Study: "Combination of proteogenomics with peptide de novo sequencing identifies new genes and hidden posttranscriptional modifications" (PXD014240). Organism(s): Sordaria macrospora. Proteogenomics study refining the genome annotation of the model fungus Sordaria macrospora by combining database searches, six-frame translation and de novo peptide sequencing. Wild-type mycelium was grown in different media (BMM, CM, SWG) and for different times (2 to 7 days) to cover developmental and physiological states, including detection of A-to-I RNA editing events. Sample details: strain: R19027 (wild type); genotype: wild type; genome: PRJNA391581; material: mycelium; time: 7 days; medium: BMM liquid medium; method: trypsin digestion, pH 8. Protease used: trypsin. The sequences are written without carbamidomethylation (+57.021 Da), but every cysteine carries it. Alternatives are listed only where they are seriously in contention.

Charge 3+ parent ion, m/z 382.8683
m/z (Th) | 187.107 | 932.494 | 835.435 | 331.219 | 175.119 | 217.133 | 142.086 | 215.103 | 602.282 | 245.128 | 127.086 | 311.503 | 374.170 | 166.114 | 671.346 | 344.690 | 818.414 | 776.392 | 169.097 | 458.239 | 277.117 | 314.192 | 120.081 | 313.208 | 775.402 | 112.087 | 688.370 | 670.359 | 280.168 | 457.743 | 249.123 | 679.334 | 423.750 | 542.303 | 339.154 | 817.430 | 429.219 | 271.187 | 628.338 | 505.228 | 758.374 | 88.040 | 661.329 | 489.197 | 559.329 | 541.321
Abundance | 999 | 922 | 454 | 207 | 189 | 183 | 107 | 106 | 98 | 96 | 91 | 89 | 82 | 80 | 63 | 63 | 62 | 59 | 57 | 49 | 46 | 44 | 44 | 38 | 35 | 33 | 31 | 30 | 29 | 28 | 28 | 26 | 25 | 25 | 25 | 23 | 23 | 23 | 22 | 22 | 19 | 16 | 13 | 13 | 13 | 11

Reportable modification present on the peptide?
No, nothing to report.

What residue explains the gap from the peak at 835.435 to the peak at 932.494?
A difference of 97.059 is observed; it matches proline (P), residue mass 97.053.

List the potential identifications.
1. DVPFEIDRR (99%)

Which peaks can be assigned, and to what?
a1 88.040
R-NH3 immonium 112.087
F immonium 120.081
y2++ 166.114
y1 175.119
a2 187.107
b2 215.103
int PF-CO 217.133
int PF 245.128
int FE-CO 249.123
int FE 277.117
y4++ 280.168
y7+++ 311.503
y2-H2O 313.208
y2-NH3 314.192
y2 331.219
y5++ 344.690
int PFE 374.170
y3-NH3 429.219
y7-H2O++ 457.743
y7-NH3++ 458.239
int FEID 505.228
y4-H2O 541.321
y4-NH3 542.303
y4 559.329
int PFEID 602.282
y5-H2O 670.359
y5-NH3 671.346
y5 688.370
y6-H2O 817.430
y6-NH3 818.414
y6 835.435
y7 932.494